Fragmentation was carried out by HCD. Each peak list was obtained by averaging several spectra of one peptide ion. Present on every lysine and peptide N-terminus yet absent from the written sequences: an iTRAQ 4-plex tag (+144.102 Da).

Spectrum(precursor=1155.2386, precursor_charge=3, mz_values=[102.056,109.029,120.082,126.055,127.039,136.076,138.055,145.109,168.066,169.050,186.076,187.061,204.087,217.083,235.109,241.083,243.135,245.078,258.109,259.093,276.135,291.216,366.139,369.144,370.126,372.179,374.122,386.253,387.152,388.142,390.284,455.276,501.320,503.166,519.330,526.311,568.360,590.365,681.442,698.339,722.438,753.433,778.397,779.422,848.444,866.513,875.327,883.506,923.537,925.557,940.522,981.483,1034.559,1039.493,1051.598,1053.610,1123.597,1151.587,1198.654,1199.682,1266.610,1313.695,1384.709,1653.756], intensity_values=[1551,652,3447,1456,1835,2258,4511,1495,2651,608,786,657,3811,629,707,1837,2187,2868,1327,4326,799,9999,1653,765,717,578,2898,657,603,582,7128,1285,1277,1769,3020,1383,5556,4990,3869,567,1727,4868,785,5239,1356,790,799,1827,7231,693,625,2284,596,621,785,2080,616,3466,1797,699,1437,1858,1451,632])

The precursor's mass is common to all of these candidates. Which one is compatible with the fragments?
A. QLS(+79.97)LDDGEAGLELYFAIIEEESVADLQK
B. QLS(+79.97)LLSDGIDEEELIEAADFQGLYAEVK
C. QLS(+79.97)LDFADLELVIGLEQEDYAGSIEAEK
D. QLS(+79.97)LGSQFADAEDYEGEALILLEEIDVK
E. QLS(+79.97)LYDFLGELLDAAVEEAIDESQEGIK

Candidate B, QLS(+79.97)LLSDGIDEEELIEAADFQGLYAEVK. Matched b and y ion counts: 2 for A, 17 for B, 2 for C, 3 for D and 3 for E.

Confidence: 0.99
Labelled peaks:
mz,ion
102.056,immonium E
120.082,immonium F
136.076,immonium Y
145.109,tag ion
217.083,int(DE-CO)
235.109,int(YA)
241.083,int(EE-H2O)
243.135,int(EL)
245.078,int(DE)
258.109,int(AAD)
259.093,int(EE)
276.135,int(FQ)
291.216,y1
370.126,int(EEE-H2O)
372.179,int(EEL)
374.122,int(DEE)
386.253,b2
387.152,int(EAAD)
388.142,int(EEE)
390.284,y2
455.276,b3-H3PO4
501.320,y3-H2O
503.166,int(DEEE)
519.330,y3
568.360,b4-H3PO4
590.365,y4
681.442,b5-H3PO4
753.433,y5
779.422,b5
848.444,b6-H2O
866.513,y6
883.506,b7-H3PO4
923.537,y7
940.522,b8-H3PO4
981.483,b7
1034.559,y8-NH3
1051.598,y8
1053.610,b9-H3PO4
1123.597,a9
1151.587,b9
1198.654,y9
1266.610,b10
1313.695,y10
1384.709,y11
1653.756,b13